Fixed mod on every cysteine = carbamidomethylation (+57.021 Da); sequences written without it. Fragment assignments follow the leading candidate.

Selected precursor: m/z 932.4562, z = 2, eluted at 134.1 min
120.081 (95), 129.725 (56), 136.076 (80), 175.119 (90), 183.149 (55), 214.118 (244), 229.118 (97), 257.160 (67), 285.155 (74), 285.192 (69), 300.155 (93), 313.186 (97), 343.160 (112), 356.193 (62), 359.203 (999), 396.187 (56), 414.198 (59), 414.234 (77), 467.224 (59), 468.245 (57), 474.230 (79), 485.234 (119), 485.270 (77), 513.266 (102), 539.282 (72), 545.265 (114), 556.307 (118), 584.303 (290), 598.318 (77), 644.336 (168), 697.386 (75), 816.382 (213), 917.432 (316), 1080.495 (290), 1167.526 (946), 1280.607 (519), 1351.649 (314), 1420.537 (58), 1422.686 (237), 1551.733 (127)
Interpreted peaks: y1 at 175.119 | y3 at 359.203 | y4 at 474.230 | y5 at 545.265 | y6 at 644.336 | y8 at 816.382 | y9 at 917.432 | y10 at 1080.495 | y11 at 1167.526 | y12 at 1280.607 | y13 at 1351.649 | y14 at 1422.686 | y15 at 1551.733 | b3 at 214.118 | b4 at 313.186 | b6 at 513.266 | b7 at 584.303 | b8 at 697.386 | a4 at 285.192 | a6 at 485.270 | a7 at 556.307 | int VE at 229.118 | int VEA at 300.155 | int GDVA at 343.160 | imm(Y) at 136.076
Best candidate: GGVVEAAISYTGDVADPSR
Conf.: 99%
Modified residues: none | Chemical formula: C79H126N22O30 | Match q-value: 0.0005 | From protein: Pyruvate carboxylase, mitochondrial (PC, P11498) | Organism: Homo sapiens | Observed mass: 1862.898 Da | Peptide ends: one end was not made by the enzyme | Order not shown by the fragments: G1-V3, G12-D13, P17-S18

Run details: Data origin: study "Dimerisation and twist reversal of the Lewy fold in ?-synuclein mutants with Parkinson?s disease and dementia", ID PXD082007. Sample species: Homo sapiens. Recorded for this sample: material: brain; extract: sarkosyl-insoluble fraction; clinical group: Parkinson's disease; method: label-free LC-MS/MS, Q Exactive Plus. The protease here was trypsin. Fragmentation used: HCD.